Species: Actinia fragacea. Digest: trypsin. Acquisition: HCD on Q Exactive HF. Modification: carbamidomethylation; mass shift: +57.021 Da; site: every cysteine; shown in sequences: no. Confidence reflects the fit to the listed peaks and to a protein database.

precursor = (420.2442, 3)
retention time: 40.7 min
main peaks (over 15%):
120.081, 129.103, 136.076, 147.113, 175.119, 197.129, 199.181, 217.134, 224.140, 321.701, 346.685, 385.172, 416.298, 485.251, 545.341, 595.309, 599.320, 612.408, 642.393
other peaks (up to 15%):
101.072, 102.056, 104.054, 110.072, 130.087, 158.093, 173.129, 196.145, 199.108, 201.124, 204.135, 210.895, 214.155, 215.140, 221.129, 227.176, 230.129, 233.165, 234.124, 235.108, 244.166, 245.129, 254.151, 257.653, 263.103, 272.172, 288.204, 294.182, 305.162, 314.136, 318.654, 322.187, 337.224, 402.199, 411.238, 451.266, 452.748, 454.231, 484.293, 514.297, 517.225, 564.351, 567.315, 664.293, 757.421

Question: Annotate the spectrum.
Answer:
* 147.113 = y1 +K
* 416.298 = y3 +IR
* 545.341 = y4 +E
* 642.393 = y5 +P
* 321.701 = y5 2+
* 757.421 = y6 +D
* 452.748 = y7 2+ +F
* 129.103 = y1-H2O
* 130.087 = y1-NH3
* 224.140 = b2-H2O
* 337.224 = b3-H2O
* 484.293 = b4-H2O
* 599.320 = b5-H2O
* 101.072 = a1
* 214.155 = a2
* 102.056 = E immonium
* 120.081 = F immonium

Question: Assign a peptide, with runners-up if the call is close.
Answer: QLIFDPEIRK
Match probability: 99%

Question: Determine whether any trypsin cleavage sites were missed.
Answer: 1 (after R9).

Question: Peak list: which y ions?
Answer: y1, y3, y4, y5, y6 and y7.

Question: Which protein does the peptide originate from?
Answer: Endothelin-converting enzyme homolog isoform X1 (LOC116305239, A0A6P8IYD3, Actinia tenebrosa), residues 171 to 180.

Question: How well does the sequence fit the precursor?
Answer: Error +2.1 ppm vs. calculated m/z 420.2433.